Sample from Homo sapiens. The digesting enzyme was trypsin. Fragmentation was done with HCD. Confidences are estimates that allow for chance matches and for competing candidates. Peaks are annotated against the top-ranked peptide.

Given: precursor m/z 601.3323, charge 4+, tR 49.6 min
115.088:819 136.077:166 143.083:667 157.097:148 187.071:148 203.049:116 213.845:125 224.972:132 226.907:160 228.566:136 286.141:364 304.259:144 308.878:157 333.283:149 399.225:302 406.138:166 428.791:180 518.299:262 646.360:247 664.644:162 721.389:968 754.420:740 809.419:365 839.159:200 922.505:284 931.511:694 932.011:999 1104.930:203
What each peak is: {"518.299": "y4", "646.360": "y5", "809.419": "y6", "922.505": "y7", "754.420": "y12++", "931.511": "y15++", "143.083": "b2", "115.088": "a2", "157.097": "int(VG)", "187.071": "int(GE)", "286.141": "int(VGE)", "399.225": "int(VGEL)", "136.077": "imm(Y)", "932.011": "y15++ iso1"}
Top hit: AAVGELPEKSKLQEIYQELTR (very likely)
PTMs: none
Elemental formula: C106H176N28O35
Intensity explained: 67%
Bond coverage: 7 of 20